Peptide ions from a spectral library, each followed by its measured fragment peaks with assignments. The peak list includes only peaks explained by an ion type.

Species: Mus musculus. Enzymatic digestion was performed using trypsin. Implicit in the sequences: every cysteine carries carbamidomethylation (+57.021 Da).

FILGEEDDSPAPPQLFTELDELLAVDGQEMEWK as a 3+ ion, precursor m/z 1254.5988
(120.081;13) <imm. F>
(147.113;9) <y1>
(159.091;9) <imm. W>
(233.164;10) <a2>
(245.075;5) <internal-ED>
(261.158;16) <b2>
(323.172;15) <internal-PPQ>
(333.192;26) <y2>
(436.256;8) <internal-PPQL>
(444.221;8) <y3-H2O>
(462.232;9) <y3>
(491.248;6) <internal-LFTE>
(583.327;9) <internal-PPQLF>
(593.278;16) <y4>
(689.356;7) <b6>
(722.317;9) <y5>
(850.373;9) <y6>
(879.424;7) <y15-H2O 2+>
(907.394;32) <y7>
(1006.433;23) <b9>
(1022.424;100) <y8>
(1103.494;9) <b10>
(1121.494;55) <y9>
(1156.514;10) <b11-H2O>
(1174.525;62) <b11>
(1192.527;50) <y10>
(1305.612;21) <y11>
(1418.693;8) <y12>
Reliability: 99%

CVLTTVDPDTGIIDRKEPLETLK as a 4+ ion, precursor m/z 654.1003
(129.102;17) <y1-H2O>
(130.086;11) <y1-NH3>
(133.043;10) <a1>
(147.113;16) <y1>
(173.128;16) <internal-TV-CO>
(185.092;21) <internal-DP-CO>
(187.144;8) <internal-LT-CO>
(197.129;7) <internal-LT-H2O>
(201.123;9) <internal-TV>
(203.102;11) <internal-TT>
(213.087;35) <internal-DP>
(215.138;11) <internal-LT>
(232.111;100) <a2>
(260.106;60) <b2>
(260.195;6) <y2>
(314.132;7) <internal-PDT>
(316.152;9) <internal-TVD>
(328.115;9) <internal-DPD>
(361.244;14) <y3>
(373.191;26) <b3>
(417.197;6) <internal-TTVD>
(456.230;10) <b4-H2O>
(474.237;12) <b4>
(490.291;5) <y4>
(575.285;9) <b5>
(609.007;42) <y16 3+>
(614.849;7) <y10 2+>
(656.346;10) <b6-H2O>
(671.390;21) <y11 2+>
(700.423;21) <y6>
(727.925;9) <y12 2+>
(728.432;9) <y12 2+ 13C>
(756.443;40) <y13 2+>
(789.384;11) <b7>
(806.967;56) <y14 2+>
(855.476;10) <y15-H2O 2+>
(864.480;38) <y15 2+>
(904.000;19) <y16-H2O 2+>
(913.007;86) <y16 2+>
(961.516;5) <y17-H2O 2+>
(970.521;26) <y17 2+>
(1020.053;7) <y18 2+>
(1070.579;8) <y19 2+>
(1113.658;6) <y9>
Reliability: 99%

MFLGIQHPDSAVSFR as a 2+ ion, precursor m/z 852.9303
(101.071;13) <imm. Q>
(104.053;6) <imm. M>
(110.072;27) <imm. H>
(120.081;13) <imm. F>
(143.118;6) <internal-LG-CO>
(171.113;7) <internal-LG>
(175.119;16) <y1>
(251.122;20) <a2>
(256.092;8) <internal-DSA-H2O>
(274.102;7) <internal-DSA>
(279.116;23) <b2>
(299.172;8) <internal-GIQ>
(318.180;5) <internal-FLG>
(392.198;8) <b3>
(409.218;6) <y3>
(449.222;17) <b4>
(508.246;9) <y9 2+>
(562.306;6) <b5>
(563.768;6) <b10 2+>
(657.330;19) <y12 2+>
(666.356;25) <y6>
(713.874;17) <y13 2+>
(781.383;6) <y7>
(787.406;5) <y14 2+>
(799.429;9) <a7>
(827.424;14) <b7>
(844.423;6) <p-NH3 2+>
(878.436;100) <y8>
(1015.496;45) <y9>
(1126.531;10) <b10>
(1143.554;33) <y10>
(1313.661;18) <y12>
(1426.728;6) <y13>
Reliability: 99%

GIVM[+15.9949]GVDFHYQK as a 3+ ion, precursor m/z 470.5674
(110.072;29) <imm. H>
(120.081;44) <imm. F>
(129.102;42) <y1-H2O>
(130.086;11) <y1-NH3>
(136.076;15) <imm. Y>
(143.118;100) <a2>
(147.113;19) <y1>
(157.097;5) <internal-GV>
(171.113;24) <b2>
(205.064;7) <internal-M[+15.9949]G>
(247.111;7) <internal-VM[+15.9949]>
(257.162;4) <y2-H2O>
(258.144;6) <y2-NH3>
(270.181;6) <b3>
(275.172;5) <y2>
(285.134;4) <internal-FH>
(301.129;6) <internal-HY>
(304.132;11) <internal-VM[+15.9949]G>
(361.685;10) <y5 2+>
(438.235;17) <y3>
(497.242;10) <y8 2+>
(538.761;15) <y9-CH4SO 2+>
(563.222;4) <internal-DFHY>
(570.762;15) <y9 2+>
(575.294;10) <y4>
(722.360;12) <y5>
(837.387;22) <y6>
(936.456;4) <y7>
(993.479;21) <y8>
Reliability: 99%

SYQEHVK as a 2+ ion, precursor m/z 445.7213
(101.071;10) <imm. Q>
(101.107;6) <imm. K>
(110.071;33) <imm. H>
(129.102;100) <y1-H2O>
(130.086;24) <y1-NH3>
(136.076;24) <imm. Y>
(147.113;31) <y1>
(223.108;78) <a2>
(246.182;8) <y2>
(383.237;9) <y3>
(402.206;8) <y6 2+>
(512.285;11) <y4>
(623.312;19) <y5-NH3>
(640.340;26) <y5>
Reliability: 99%